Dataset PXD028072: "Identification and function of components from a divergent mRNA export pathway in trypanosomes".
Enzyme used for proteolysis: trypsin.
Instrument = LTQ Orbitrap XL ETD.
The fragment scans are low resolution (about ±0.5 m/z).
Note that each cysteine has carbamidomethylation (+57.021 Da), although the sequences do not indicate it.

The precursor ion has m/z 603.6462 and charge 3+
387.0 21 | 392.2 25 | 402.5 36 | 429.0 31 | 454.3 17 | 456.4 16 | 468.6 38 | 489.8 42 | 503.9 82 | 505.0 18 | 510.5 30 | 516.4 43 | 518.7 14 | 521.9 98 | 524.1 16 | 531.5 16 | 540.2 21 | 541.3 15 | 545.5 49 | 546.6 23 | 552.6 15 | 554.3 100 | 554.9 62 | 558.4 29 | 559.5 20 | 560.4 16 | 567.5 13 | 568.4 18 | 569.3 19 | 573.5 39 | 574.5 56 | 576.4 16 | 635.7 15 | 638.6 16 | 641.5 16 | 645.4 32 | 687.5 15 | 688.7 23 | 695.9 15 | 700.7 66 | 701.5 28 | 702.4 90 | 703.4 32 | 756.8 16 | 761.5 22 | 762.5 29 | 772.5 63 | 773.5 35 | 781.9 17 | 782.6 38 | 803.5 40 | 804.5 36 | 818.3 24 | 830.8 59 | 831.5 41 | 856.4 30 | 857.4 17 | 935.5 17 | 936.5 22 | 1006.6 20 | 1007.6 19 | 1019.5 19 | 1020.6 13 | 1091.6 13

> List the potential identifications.
MPYPLVAYATGEDILR (confident, 99%)

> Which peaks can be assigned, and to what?
554.3 b10(2+); 702.4 y6; 503.9 b9(2+); 772.5 b7; 516.4 y4; 803.5 y7; 468.6 b8(2+); 402.5 y7(2+); 773.5 b7 M+1; 645.4 y5; 703.4 y6 M+1; 392.2 b3; 761.5 b14(2+); 1006.6 b9; 935.5 b8; 638.6 b12-18(2+); 695.9 b13-18(2+); 1091.6 y10-17

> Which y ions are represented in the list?
y4, y5, y6 and y7.